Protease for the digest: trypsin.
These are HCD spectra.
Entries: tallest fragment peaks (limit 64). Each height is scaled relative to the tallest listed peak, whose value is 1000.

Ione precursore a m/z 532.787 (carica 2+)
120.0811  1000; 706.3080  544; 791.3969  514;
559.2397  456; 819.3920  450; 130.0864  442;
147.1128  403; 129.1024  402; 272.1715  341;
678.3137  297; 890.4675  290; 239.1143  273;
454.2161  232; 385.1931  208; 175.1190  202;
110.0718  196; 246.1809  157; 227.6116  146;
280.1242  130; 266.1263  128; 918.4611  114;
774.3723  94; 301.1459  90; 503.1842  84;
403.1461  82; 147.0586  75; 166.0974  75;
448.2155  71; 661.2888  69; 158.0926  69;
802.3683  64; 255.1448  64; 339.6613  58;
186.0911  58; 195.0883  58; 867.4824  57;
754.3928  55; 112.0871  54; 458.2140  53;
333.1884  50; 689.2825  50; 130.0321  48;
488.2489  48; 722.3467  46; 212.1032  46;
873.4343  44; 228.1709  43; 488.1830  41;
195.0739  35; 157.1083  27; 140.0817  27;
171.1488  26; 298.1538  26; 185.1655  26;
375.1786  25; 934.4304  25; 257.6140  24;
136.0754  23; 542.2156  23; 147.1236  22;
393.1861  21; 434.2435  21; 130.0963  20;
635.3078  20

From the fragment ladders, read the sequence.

Precursor m/z = 532.787, charge = 2+, neutral mass = 1063.559 Da.

b series, read from the N-terminus, starting from a proton (1.007):
b ion 385.1931: +384.1858 = unidentified residues
b ion 559.2397: +174.0466 = perhaps S + S
b ion 706.3080: +147.0683 = F
b ion 819.3920: +113.0840 = L/I
b ion 918.4611: +99.0691 = V
MH+ - H2O - last b ion: 128.10 = K

What the steps support is [384.1858 Da][174.0466 Da]FLVK; they leave the rest open. I and L are not distinguished.

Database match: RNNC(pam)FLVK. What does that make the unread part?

384.1858: RNN, 384.187 by calculation
174.0466: C(pam), 174.046 by calculation
Total: 1063.560 Da calculated, 1063.559 Da from the precursor.

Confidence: probable, 90%
Assignments:
112.0871: R-NH3 immonium
120.0811: F immonium
129.1024: y1-H2O
130.0864: y1-NH3
147.1128: y1
228.1709: y2-H2O
246.1809: y2
280.1242: b4^2
385.1931: b3
542.2156: b4-NH3
559.2397: b4
678.3137: a5
689.2825: b5-NH3
706.3080: b5
791.3969: a6
802.3683: b6-NH3
819.3920: b6
890.4675: a7
918.4611: b7